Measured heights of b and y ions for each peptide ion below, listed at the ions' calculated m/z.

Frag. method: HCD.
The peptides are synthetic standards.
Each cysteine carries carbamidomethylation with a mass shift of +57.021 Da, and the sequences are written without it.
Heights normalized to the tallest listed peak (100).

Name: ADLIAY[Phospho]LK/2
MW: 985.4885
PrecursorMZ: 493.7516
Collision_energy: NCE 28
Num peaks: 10
147.113 2 y1
187.071 10 b2
260.197 7 y2
300.155 27 b3
413.239 2 b4
503.227 17 y3
574.264 100 y4
687.348 54 y5
800.432 16 y6
915.459 2 y7

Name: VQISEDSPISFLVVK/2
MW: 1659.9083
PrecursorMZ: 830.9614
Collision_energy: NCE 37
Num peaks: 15
147.113 8 y1
228.134 100 b2
246.181 11 y2
341.218 6 b3
345.250 7 y3
428.250 2 b4
458.334 9 y4
605.402 6 y5
692.434 11 y6
902.571 10 y8
989.603 7 y9
1104.630 4 y10
1233.672 3 y11
1320.705 9 y12
1433.789 5 y13

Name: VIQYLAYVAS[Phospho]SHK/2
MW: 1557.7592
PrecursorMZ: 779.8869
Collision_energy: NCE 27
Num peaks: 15
147.113 20 y1
213.160 37 b2
284.172 7 y2
341.218 100 b3
504.282 45 b4
538.202 16 y4
609.239 15 y5
617.366 28 b5
673.811 28 y11++
688.403 34 b6
708.308 27 y6
871.371 52 y7
942.408 75 y8
1055.492 42 y9
1218.555 46 y10

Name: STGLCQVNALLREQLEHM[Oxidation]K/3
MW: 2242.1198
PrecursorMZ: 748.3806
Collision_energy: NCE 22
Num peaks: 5
749.396 20 y12++
798.930 20 y13++
862.959 30 y14++
942.975 100 y15++
1028.027 60 y17++

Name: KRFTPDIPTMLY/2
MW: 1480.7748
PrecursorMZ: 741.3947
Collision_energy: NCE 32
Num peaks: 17
182.081 13 y1
295.165 28 y2
373.203 4 b6++
426.206 4 y3
429.745 19 b7++
478.272 12 b8++
528.795 44 b9++
533.319 8 b4
594.316 49 b10++
624.306 22 y5
650.858 14 b11++
737.390 4 y6
745.399 100 b6
858.483 95 b7
1056.584 26 b9
1187.624 36 b10
1300.708 4 b11

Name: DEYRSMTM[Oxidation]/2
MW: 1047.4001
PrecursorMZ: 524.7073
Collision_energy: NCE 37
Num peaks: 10
166.053 100 y1
245.077 20 b2
267.101 38 y2
408.140 2 b3
564.241 19 b4
641.275 12 y5
651.273 28 b5
782.314 24 b6
804.338 29 y6
883.361 10 b7

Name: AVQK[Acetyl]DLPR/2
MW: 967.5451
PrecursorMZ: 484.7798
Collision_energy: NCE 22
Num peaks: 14
171.113 30 b2
175.119 2 y1
272.172 37 y2
299.171 16 b3
385.256 10 y3
399.727 100 y6++
449.261 15 y7++
469.277 9 b4
500.283 25 y4
584.304 7 b5
670.388 38 y5
697.388 12 b6
794.441 1 b7
798.447 62 y6

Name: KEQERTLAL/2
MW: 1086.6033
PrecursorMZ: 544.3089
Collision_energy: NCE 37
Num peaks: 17
132.102 15 y1
203.139 13 y2
258.145 5 b2
336.177 3 b5++
386.203 3 b3
386.701 6 b6++
443.243 10 b7++
478.762 9 b8++
515.246 4 b4
573.372 13 y5
671.347 5 b5
702.414 20 y6
772.395 4 b6
830.473 78 y7
885.479 7 b7
956.516 6 b8
959.516 100 y8

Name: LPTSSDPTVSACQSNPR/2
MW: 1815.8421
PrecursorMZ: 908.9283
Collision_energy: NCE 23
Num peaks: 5
601.283 100 b6
852.386 50 y16++
898.452 25 b9
919.405 50 y8
1216.574 100 y11

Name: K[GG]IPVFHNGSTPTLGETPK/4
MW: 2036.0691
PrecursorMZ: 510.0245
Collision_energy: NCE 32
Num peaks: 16
147.113 15 y1
244.166 57 y2
322.684 6 y6++
345.213 14 y3
356.229 45 b2
421.735 7 y8++
474.256 7 y4
475.764 3 b7++
531.277 100 y5
547.791 5 b9++
598.315 23 b10++
644.361 54 y6
646.841 8 b11++
697.365 4 b12++
745.409 20 y7
842.462 7 y8

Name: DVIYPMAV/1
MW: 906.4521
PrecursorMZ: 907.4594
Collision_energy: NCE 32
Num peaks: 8
189.123 7 y2
215.103 54 b2
320.164 13 y3
328.187 59 b3
417.217 100 y4
491.250 4 b4
580.280 23 y5
588.303 4 b5

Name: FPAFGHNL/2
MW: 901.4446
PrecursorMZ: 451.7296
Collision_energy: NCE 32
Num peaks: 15
132.102 9 y1
245.128 26 b2
246.145 14 y2
316.166 12 b3
329.161 6 b6++
329.669 3 y6++
378.195 100 y7++
383.204 33 y3
386.182 3 b7++
440.225 30 y4
520.255 1 b5
587.294 34 y5
657.314 7 b6
658.331 89 y6
755.383 32 y7